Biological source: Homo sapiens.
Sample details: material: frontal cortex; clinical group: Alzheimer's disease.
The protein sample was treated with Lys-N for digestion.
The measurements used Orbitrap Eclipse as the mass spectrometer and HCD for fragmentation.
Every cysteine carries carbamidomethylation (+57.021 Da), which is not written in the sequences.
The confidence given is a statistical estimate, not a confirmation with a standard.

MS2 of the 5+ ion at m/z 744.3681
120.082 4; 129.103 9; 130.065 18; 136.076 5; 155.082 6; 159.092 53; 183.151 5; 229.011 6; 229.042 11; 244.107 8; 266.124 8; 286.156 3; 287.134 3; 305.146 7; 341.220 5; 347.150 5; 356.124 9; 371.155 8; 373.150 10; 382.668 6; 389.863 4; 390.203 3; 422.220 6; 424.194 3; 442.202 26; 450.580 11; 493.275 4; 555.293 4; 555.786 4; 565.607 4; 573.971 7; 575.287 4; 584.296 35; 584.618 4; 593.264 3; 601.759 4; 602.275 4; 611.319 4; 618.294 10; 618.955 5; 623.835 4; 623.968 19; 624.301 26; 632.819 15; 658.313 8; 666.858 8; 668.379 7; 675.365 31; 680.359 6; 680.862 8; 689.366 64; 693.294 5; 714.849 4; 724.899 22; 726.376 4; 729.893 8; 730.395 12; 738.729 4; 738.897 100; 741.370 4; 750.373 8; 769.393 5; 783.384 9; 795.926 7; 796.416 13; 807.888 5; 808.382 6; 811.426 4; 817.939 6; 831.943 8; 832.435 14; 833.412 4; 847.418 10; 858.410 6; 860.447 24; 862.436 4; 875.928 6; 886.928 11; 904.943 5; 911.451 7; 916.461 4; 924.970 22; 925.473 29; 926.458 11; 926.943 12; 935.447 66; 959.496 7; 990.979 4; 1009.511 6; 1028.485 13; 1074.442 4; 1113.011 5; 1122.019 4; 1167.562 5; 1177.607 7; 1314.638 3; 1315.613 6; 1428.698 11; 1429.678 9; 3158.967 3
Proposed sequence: KSGTRVDHQTGPIVWGEPGTN[Deamidated]GQHAFYQLIHQGT
Certainty: 0.98
Elemental formula: C164H245N49O51
Mass error: -1.2 ppm
Explained intensity: 69%
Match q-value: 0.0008
Order taken from the database: K1-Q9, G22-Q23, A25-F26, Q32-T34
Matched peaks:
mz,ion
120.08,immonium F
136.08,immonium Y
155.08,int GP
159.09,immonium W
244.11,int WG
266.12,int HQ
286.16,int VW
287.13,y3-H2O
305.15,y3
371.16,int PGTN[Deamidated]
373.15,int WGE
389.86,b11^3
390.20,y7-NH3^2
422.22,b12^3
424.19,y4-H2O
442.20,y4
555.29,y5
555.79,b10^2
573.97,b16^3
575.29,b11-H2O^2
584.30,b11^2
623.97,y17^3
624.30,b12-NH3^2
632.82,b12^2
668.38,y6
680.36,b13-H2O^2
680.86,b13-NH3^2
689.37,b13^2
726.38,b7-H2O
729.89,b14-H2O^2
730.40,b14-NH3^2
738.90,b14^2
741.37,y13-H2O^2
750.37,y13^2
796.42,y7
807.89,y14^2
831.94,b15^2
858.41,y15^2
860.45,b16^2
886.93,y16^2
916.46,b17-NH3^2
924.97,b17^2
925.47,b17^2 isotope
926.46,y17-H2O^2
926.94,y17-NH3^2
935.45,y17^2
959.50,y8
990.98,y18-H2O^2
1009.51,b9
1028.49,y19^2
1113.01,y20-NH3^2
1177.61,y10
1314.64,y11